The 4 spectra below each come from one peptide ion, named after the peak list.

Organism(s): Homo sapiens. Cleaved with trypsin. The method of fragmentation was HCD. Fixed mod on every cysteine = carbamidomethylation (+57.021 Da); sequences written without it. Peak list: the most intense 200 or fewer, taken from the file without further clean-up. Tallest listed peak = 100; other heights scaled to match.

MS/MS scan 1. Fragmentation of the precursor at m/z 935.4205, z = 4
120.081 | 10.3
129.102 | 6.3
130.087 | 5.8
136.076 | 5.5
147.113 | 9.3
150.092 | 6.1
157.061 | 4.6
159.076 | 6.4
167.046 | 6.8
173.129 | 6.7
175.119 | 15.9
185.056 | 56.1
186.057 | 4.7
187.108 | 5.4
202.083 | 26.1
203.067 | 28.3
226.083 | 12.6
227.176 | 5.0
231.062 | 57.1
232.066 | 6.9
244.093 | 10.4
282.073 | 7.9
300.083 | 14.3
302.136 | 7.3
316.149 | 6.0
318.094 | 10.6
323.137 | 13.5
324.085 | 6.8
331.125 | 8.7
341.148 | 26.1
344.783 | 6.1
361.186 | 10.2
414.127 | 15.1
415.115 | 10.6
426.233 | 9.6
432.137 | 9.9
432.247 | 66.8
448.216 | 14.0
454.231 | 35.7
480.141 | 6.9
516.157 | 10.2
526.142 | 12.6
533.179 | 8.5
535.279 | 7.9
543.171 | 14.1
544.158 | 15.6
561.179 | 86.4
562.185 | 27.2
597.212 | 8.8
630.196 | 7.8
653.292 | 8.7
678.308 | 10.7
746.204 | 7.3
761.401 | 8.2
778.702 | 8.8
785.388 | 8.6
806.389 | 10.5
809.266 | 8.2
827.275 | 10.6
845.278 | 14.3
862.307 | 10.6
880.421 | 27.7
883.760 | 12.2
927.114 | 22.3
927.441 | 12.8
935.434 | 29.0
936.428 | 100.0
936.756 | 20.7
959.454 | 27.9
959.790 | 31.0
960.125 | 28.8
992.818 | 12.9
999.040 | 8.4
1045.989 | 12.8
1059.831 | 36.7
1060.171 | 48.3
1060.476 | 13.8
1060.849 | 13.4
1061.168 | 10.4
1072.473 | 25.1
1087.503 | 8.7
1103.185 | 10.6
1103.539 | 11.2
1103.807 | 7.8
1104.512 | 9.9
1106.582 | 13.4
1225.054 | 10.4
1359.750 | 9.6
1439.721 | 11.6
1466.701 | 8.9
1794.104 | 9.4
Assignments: 561.18 -> b5, 432.25 -> y4, 231.06 -> b2, 1060.17 -> y28^3 13C, 1059.83 -> y28^3, 959.79 -> y25^3 13C, 960.13 -> y25^3 13C2, 203.07 -> a2, 959.45 -> y25^3, 562.19 -> b5 13C, 202.08 -> int. SN, 1072.47 -> y9, 544.16 -> b5-17, 414.13 -> b4-18, 300.08 -> b3-18, 845.28 -> b8-17, 543.17 -> b5-18, 1045.99 -> y18^2, 226.08 -> int. NE-18, 415.12 -> b4-17, 862.31 -> b8, 318.09 -> b3, 244.09 -> int. NE, 120.08 -> imm. F, 432.14 -> b4, 147.11 -> y1, 331.13 -> int. SNE, 630.20 -> b6-18, 302.14 -> y3-17, 232.07 -> b2 13C, 159.08 -> int. TG, 129.10 -> y1-18, 316.15 -> int. VES, 130.09 -> y1-17, 136.08 -> imm. Y
Likeliest peptide: DDSNESDVVESLDEIYHTGTFAQIHEMQDLGDK as its M+1 isotope, probability 90%

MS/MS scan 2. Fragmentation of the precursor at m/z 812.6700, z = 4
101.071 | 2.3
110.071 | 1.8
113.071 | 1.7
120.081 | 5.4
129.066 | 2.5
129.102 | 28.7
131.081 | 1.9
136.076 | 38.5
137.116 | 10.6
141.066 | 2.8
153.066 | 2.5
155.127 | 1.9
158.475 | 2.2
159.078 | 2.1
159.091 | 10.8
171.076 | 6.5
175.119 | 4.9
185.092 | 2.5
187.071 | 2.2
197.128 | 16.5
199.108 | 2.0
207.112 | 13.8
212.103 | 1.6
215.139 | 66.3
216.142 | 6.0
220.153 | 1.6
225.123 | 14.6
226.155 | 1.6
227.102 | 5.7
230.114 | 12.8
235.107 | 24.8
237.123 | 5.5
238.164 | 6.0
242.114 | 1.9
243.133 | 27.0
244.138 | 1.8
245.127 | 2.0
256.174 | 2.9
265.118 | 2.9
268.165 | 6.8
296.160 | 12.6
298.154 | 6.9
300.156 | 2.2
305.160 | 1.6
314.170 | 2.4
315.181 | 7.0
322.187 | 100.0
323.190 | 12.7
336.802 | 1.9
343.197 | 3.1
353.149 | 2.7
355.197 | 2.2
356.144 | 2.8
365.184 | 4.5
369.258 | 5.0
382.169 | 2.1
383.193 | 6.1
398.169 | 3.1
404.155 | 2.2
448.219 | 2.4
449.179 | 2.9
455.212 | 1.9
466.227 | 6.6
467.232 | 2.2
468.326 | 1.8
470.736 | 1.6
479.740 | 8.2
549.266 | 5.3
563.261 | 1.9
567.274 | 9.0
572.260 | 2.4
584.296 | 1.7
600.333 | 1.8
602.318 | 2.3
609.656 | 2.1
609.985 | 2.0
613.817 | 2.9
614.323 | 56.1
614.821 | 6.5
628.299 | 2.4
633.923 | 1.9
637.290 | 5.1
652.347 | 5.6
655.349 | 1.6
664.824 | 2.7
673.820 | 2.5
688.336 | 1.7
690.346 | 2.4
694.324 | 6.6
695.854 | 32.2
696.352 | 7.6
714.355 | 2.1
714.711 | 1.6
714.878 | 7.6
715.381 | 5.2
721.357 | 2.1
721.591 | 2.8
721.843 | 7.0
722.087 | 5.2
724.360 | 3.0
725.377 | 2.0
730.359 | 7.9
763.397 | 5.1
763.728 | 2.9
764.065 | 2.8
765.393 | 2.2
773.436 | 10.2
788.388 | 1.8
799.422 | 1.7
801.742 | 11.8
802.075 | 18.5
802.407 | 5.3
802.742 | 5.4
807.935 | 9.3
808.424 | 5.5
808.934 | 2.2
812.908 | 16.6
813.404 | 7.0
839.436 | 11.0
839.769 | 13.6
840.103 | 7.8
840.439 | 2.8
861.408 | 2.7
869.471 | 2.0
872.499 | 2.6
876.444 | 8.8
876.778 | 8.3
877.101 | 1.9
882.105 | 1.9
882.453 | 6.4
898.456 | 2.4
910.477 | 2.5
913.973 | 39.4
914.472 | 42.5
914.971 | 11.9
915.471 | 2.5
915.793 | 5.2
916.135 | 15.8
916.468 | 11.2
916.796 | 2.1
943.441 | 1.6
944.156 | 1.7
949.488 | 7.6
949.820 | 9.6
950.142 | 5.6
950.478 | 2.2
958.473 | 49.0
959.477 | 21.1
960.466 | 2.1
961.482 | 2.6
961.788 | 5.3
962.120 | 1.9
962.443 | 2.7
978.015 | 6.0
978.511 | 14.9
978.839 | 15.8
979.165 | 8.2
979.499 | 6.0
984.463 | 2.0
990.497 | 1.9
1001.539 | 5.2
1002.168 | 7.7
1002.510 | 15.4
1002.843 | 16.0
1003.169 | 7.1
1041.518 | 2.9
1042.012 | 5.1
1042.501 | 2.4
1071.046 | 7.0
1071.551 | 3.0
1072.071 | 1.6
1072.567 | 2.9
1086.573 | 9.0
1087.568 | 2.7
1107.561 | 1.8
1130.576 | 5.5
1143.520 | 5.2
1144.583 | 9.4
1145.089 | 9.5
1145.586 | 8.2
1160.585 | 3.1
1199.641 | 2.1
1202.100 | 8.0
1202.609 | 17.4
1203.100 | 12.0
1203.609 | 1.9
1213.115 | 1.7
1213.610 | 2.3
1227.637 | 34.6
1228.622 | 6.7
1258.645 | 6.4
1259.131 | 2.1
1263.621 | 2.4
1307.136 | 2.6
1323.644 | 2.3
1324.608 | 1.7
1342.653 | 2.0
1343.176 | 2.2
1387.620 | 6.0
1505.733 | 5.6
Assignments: 322.19 -> y2, 215.14 -> a2, 958.47 -> y8, 914.47 -> y16^2 13C, 913.97 -> y16^2, 243.13 -> b2, 959.48 -> y8 13C, 802.08 -> y20^3 13C, 1202.61 -> y20^2 13C, 1002.84 -> y26^3 13C2, 916.14 -> y23^3 13C, 978.84 -> y25^3 13C, 1002.51 -> y26^3 13C, 978.51 -> y25^3, 225.12 -> b2-18, 839.77 -> y21^3 13C, 230.11 -> int. TQ, 323.19 -> y2 13C, 296.16 -> b3-18, 914.97 -> y16^2 13C2, 801.74 -> y20^3, 916.47 -> y23^3 13C2, 839.44 -> y21^3, 159.09 -> imm. W, 949.82 -> y24^3 13C, 1145.09 -> y19^2 13C, 1144.58 -> y19^2, 807.94 -> y14^2, 1086.57 -> y9, 1145.59 -> y19^2 13C2, 479.74 -> y8^2, 979.17 -> y25^3 13C2, 1202.10 -> y20^2, 840.10 -> y21^3 13C2, 1002.17 -> y26^3, 714.88 -> y12^2, 949.49 -> y24^3, 1003.17 -> y26^3 13C3, 1071.05 -> y18^2, 315.18 -> int. WK, 1258.65 -> y21^2, 383.19 -> b4-18, 216.14 -> a2 13C, 979.50 -> y25^3 13C3, 978.02 -> y17^2, 652.35 -> y17^3, 802.74 -> y20^3 13C3, 120.08 -> imm. F, 802.41 -> y20^3 13C2, 915.79 -> y23^3, 715.38 -> y12^2 13C, 763.40 -> y19^3, 637.29 -> int. PHSTVD, 175.12 -> y1, 343.20 -> int. TQI, 1071.55 -> y18^2 13C, 724.36 -> y6, 763.73 -> y19^3 13C, 449.18 -> int. DFW, 840.44 -> y21^3 13C3, 764.07 -> y19^3 13C2, 861.41 -> y7, 1087.57 -> y9 13C, 915.47 -> y16^2 13C3, 314.17 -> b3, 101.07 -> imm. Q, 1199.64 -> y10, 960.47 -> b17^2, 609.66 -> y16^3, 916.80 -> y23^3 13C3, 609.99 -> y16^3 13C, 882.11 -> y22^3, 600.33 -> y10^2, 110.07 -> imm. H, 244.14 -> b2 13C, 799.42 -> y14-17^2, 226.16 -> int. KP, 305.16 -> y2-17, 655.35 -> y11-18^2, 212.10 -> int. TQ-18, 470.74 -> y8-18^2
Likeliest peptide: ELASTTQIDFWKPDSVTQIKPHSTVDFR as its M+1 isotope, probability 90%

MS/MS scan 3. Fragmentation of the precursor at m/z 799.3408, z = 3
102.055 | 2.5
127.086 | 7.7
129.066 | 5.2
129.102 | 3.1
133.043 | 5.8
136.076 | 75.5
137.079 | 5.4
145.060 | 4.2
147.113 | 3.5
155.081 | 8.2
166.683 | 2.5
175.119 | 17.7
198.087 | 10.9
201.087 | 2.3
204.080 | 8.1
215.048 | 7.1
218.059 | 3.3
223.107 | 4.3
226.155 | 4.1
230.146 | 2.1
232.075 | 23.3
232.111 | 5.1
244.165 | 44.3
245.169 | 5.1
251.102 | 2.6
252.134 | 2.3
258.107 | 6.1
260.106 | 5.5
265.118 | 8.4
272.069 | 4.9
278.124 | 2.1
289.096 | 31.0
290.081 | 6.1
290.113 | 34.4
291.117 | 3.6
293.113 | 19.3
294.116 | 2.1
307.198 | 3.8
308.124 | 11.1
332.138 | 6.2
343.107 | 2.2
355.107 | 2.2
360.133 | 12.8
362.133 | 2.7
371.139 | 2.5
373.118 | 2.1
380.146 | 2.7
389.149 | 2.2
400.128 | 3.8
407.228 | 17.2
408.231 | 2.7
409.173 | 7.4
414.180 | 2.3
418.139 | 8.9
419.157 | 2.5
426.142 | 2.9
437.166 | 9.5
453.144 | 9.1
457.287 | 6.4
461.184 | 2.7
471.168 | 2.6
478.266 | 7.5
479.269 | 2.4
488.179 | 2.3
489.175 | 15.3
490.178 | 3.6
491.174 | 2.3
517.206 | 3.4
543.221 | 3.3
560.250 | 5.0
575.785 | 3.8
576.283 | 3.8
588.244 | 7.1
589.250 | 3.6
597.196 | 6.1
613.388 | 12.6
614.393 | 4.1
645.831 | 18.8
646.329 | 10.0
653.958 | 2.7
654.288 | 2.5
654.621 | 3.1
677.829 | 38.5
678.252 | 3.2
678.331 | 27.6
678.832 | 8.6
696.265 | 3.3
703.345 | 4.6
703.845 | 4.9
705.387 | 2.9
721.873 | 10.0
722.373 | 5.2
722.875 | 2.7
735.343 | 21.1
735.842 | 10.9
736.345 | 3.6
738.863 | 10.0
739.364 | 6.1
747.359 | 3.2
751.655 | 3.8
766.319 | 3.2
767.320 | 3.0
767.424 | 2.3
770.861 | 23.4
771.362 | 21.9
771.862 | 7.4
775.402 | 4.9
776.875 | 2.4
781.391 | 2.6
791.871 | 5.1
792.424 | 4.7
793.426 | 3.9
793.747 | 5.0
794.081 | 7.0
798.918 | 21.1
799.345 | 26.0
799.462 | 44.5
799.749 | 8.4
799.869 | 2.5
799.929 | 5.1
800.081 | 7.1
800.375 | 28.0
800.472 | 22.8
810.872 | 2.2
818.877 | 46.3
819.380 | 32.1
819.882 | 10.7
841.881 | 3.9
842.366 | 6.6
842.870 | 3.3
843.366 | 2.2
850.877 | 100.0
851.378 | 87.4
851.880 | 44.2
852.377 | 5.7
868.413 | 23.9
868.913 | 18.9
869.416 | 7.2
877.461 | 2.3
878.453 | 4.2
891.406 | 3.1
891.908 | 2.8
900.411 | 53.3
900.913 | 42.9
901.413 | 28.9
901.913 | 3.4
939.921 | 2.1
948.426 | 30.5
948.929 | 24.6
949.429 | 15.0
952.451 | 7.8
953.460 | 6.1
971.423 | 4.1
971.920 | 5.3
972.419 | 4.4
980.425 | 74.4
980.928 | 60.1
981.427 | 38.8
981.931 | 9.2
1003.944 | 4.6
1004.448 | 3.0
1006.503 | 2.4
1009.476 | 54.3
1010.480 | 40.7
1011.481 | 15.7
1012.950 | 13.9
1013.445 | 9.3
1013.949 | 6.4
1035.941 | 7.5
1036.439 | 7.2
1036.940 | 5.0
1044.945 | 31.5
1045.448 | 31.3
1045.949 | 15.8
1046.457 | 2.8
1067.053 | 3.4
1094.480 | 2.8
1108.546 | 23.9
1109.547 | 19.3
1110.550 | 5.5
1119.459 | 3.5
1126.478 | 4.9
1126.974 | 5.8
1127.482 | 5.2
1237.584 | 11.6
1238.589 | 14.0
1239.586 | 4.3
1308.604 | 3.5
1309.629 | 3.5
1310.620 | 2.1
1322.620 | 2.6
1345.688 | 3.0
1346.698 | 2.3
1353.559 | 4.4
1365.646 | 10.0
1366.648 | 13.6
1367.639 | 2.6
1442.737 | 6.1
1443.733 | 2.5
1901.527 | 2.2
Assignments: 850.88 -> y15^2, 851.38 -> y15^2 13C, 136.08 -> imm. Y, 980.43 -> y17^2, 980.93 -> y17^2 13C, 900.41 -> y16^2, 818.88 -> y15-64^2, 851.88 -> y15^2 13C2, 900.91 -> y16^2 13C, 981.43 -> y17^2 13C2, 677.83 -> y12^2, 290.11 -> b3-18, 819.38 -> y15-64^2 13C, 1044.95 -> y18^2, 1045.45 -> y18^2 13C, 948.43 -> y17-64^2, 901.41 -> y16^2 13C2, 678.33 -> y12^2 13C, 948.93 -> y17-64^2 13C, 868.41 -> y16-64^2, 770.86 -> y14^2, 232.08 -> int. CA, 771.36 -> y14^2 13C, 735.34 -> y13^2, 293.11 -> int. YE, 868.91 -> y16-64^2 13C, 645.83 -> y12-64^2, 175.12 -> y1, 1045.95 -> y18^2 13C2, 949.43 -> y17-64^2 13C2, 1012.95 -> y18-64^2, 613.39 -> y5, 308.12 -> b3, 735.84 -> y13^2 13C, 819.88 -> y15-64^2 13C2, 646.33 -> y12-64^2 13C, 738.86 -> y14-64^2, 437.17 -> b4, 1013.45 -> y18-64^2 13C, 981.93 -> y17^2 13C3, 453.14 -> int. YEC, 678.83 -> y12^2 13C2, 265.12 -> int. YE-28, 155.08 -> int. PG, 204.08 -> int. CA-28, 127.09 -> int. PG-28, 1035.94 -> y18-18^2, 409.17 -> a4, 771.86 -> y14^2 13C2, 1036.44 -> y18-18^2 13C, 869.42 -> y16-64^2 13C2, 842.37 -> y15-17^2, 1013.95 -> y18-64^2 13C2, 457.29 -> y4, 739.36 -> y14-64^2 13C, 597.20 -> b5, 290.08 -> int. EC, 1126.97 -> y19^2 13C, 133.04 -> imm. C(cam), 852.38 -> y15^2 13C3, 260.11 -> int. CV, 137.08 -> imm. Y 13C, 971.92 -> y17-17^2, 1127.48 -> y19^2 13C2, 232.11 -> int. CV-28, 1036.94 -> y18-18^2 13C2, 272.07 -> int. EC-18, 703.85 -> y13-64^2 13C, 1126.48 -> y19^2, 703.35 -> y13-64^2, 972.42 -> y17-17^2 13C, 223.11 -> int. SY-28, 145.06 -> b2, 614.39 -> y5 13C, 971.42 -> y17-18^2, 576.28 -> y10^2 13C, 307.20 -> y5^2, 575.79 -> y10^2, 291.12 -> b3-18 13C, 736.35 -> y13^2 13C2, 901.91 -> y16^2 13C3, 842.87 -> y15-17^2 13C, 696.27 -> b6, 678.25 -> b6-18, 891.41 -> y16-18^2, 891.91 -> y16-18^2 13C, 1046.46 -> y18^2 13C3, 1094.48 -> y19-64^2, 380.15 -> int. SYE, 362.13 -> int. SYE-18, 251.10 -> int. SY, 371.14 -> int. ECV-18, 419.16 -> b4-18, 102.06 -> imm. E, 491.17 -> int. CVCA, 389.15 -> int. ECV, 843.37 -> y15-17^2 13C2, 294.12 -> int. YE 13C
Likeliest peptide: GSYECVCADGFTSM(ox)SDRPGKR, probability 99%
Mass error: +0.6 ppm

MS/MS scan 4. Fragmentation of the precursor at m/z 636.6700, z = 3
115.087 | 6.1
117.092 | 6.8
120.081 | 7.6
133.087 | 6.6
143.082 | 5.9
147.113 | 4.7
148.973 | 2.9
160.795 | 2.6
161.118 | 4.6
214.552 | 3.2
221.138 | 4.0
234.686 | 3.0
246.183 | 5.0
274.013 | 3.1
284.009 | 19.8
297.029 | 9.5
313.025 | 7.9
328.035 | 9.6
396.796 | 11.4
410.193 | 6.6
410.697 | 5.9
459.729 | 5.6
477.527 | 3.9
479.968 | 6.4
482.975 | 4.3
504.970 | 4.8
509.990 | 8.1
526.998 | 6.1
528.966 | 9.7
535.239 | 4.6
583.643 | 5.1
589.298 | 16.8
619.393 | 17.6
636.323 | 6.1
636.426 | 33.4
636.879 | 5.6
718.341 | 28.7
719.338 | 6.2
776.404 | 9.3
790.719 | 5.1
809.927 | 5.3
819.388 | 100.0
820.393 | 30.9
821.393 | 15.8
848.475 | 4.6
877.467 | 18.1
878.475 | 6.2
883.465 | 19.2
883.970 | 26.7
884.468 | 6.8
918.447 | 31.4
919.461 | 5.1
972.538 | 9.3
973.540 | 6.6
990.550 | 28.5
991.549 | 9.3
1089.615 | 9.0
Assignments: 819.39 -> y7, 918.45 -> y8, 820.39 -> y7 13C, 718.34 -> y6, 990.55 -> b9, 883.97 -> y15^2 13C, 883.47 -> y15^2, 877.47 -> b8, 589.30 -> y5, 821.39 -> y7 13C2, 991.55 -> b9 13C, 776.40 -> b7, 972.54 -> b9-18, 1089.62 -> b10, 120.08 -> imm. F, 884.47 -> y15^2 13C2, 410.19 -> y7^2, 973.54 -> b9-18 13C, 878.48 -> b8 13C, 719.34 -> y6 13C, 115.09 -> a2, 410.70 -> y7^2 13C, 143.08 -> b2, 459.73 -> y8^2, 809.93 -> y14^2, 246.18 -> y2, 147.11 -> y1, 535.24 -> b5
Likeliest peptide: AAFNMKLTLVTENNDVK, probability 99%
Mass error: +3.1 ppm